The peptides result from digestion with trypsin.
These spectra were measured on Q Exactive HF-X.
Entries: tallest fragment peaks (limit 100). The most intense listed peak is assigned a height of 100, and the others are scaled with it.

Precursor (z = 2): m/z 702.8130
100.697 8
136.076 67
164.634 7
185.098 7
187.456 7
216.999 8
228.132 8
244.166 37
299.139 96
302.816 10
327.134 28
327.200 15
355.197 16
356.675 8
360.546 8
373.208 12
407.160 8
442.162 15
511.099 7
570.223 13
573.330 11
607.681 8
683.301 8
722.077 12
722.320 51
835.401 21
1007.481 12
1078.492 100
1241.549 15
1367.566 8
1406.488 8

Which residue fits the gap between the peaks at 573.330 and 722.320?
The gap equals 148.990 and corresponds to cysteine (C) with methylthio (MMTS) blocking, which has a residue mass of 148.997.

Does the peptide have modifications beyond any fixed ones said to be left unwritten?
The answer is yes: methylthio (MMTS) blocking on C6.

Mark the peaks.
- 244.17: y2+ +PK
- 373.21: y3+ +E
- 573.33: y5+ +SI
- 722.32: y6+ +C[Methylthio]
- 835.40: y7+ +I
- 1078.49: y9+ +DQ
- 1241.55: y10+ +Y
- 327.13: b2+ +YY
- 442.16: b3+ +D
- 570.22: b4+ +Q
- 683.30: b5+ +I
- 355.20: y3-H2O+
- 299.14: a2+
- 136.08: imm. Y

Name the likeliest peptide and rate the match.
YYDQIC[Methylthio]SIEPK (prob. 99%)

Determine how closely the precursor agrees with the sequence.
The m/z should be 702.8123 in theory, so the error is +0.9 ppm.

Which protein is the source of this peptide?
Programmed cell death 6-interacting protein (PDCD6IP, Q8WUM4), residues 71 to 81.

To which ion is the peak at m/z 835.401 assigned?
The peak at m/z 835.401 is assigned to y7+, which represents the last 7 residues (ICSIEPK), charge 1+.

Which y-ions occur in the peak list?
y2, y3, y5, y6, y7, y9 and y10.